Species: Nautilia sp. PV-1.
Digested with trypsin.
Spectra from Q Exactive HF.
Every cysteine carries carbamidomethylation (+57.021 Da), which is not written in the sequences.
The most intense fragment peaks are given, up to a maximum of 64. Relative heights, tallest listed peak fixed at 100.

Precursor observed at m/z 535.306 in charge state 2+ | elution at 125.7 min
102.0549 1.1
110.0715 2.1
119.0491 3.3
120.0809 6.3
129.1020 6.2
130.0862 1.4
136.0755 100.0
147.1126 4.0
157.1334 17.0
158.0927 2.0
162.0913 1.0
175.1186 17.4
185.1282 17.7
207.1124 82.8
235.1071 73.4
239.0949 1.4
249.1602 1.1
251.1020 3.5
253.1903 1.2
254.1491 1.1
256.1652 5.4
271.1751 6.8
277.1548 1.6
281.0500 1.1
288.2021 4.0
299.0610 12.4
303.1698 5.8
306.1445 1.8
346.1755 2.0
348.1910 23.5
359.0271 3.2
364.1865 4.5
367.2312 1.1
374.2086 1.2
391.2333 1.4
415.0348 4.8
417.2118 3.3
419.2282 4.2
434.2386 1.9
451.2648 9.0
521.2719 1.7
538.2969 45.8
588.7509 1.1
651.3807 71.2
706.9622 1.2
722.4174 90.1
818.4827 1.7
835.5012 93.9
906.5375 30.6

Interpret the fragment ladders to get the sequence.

Neutral precursor mass: 1068.597 Da, from m/z 535.306 at charge 2+.

y series, read from the C-terminus, starting from water plus a proton (19.018):
y1 175.1186: +156.1008 = R
y2 288.2021: +113.0835 = L/I
y3 451.2648: +163.0627 = Y
y4 538.2969: +87.0321 = S
y5 651.3807: +113.0838 = L/I
y6 722.4174: +71.0367 = A
y7 835.5012: +113.0838 = L/I
y8 906.5375: +71.0363 = A
Beyond the last y ion, up to the whole peptide (MH+): 163.07 = Y

From the N-terminus, the b series, with one proton (1.007) as its origin:
b2 235.1071: +234.0998 = perhaps A + Y, or F + S, or H + P (order unknown)
b3 348.1910: +113.0839 = L/I
b4 419.2282: +71.0372 = A

matched_peptide = YALALSYLR; calculated_mass = 1068.597 Da. Note that the steps do not separate L from I.

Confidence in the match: 0.99
Fragment matches:
136.0755,imm. Y
157.1334,AL-CO internal
158.0927,y1-NH3
175.1186,y1
185.1282,AL internal
207.1124,a2
235.1071,b2
249.1602,YL-CO internal
251.1020,SY internal
256.1652,ALA internal
271.1751,y2-NH3
277.1548,YL internal
288.2021,y2
346.1755,LSY-H2O internal
348.1910,b3
364.1865,LSY internal
391.2333,a4
419.2282,b4
434.2386,y3-NH3
451.2648,y3
521.2719,y4-NH3
538.2969,y4
651.3807,y5
722.4174,y6
818.4827,y7-NH3
835.5012,y7
906.5375,y8